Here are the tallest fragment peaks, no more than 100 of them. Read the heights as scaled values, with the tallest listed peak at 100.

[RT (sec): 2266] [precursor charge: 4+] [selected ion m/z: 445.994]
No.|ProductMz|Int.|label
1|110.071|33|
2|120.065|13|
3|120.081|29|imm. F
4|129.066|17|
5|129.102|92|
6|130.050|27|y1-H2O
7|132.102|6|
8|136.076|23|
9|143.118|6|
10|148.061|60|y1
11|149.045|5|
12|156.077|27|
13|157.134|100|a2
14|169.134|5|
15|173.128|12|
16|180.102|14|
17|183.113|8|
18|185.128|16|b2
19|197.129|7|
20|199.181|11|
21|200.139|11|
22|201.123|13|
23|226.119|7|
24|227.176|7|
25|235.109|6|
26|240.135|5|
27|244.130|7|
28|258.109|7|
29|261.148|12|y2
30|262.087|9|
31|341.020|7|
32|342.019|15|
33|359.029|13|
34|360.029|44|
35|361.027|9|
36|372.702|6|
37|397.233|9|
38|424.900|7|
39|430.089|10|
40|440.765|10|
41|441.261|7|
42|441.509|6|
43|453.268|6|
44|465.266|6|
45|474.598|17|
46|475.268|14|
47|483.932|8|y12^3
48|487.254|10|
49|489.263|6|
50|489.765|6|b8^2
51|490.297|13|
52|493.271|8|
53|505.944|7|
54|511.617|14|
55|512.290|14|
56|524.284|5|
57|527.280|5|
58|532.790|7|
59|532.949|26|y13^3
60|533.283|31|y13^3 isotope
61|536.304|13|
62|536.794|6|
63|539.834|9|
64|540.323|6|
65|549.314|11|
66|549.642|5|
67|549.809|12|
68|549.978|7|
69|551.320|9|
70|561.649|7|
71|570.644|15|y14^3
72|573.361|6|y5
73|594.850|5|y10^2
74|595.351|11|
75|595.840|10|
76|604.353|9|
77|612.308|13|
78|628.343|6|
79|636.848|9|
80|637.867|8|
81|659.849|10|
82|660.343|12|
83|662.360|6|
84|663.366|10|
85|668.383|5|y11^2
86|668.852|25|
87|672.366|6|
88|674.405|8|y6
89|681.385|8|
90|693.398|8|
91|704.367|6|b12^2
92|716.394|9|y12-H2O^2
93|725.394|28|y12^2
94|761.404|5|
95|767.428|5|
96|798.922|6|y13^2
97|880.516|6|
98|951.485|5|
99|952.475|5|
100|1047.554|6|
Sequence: AIM(+15.99)NFKKEETAKLIE
Est. probability: 0.99
PTMs: oxidation on M3
Elemental formula: C79H133N19O25S
From protein: Elongation factor 2 (EEF2, P13639)
Location: 303-317
Species: Homo sapiens
Order taken from the database: K6-E8, A11-K12

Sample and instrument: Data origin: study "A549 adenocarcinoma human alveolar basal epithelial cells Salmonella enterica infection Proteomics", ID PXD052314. The study covers Escherichia coli and Homo sapiens. Sample conditions: strain: A549; material: cells. Was there a digestion step? No, the peptides were measured without protease treatment. Precursors were fragmented using HCD; instrument: Orbitrap Exploris 480.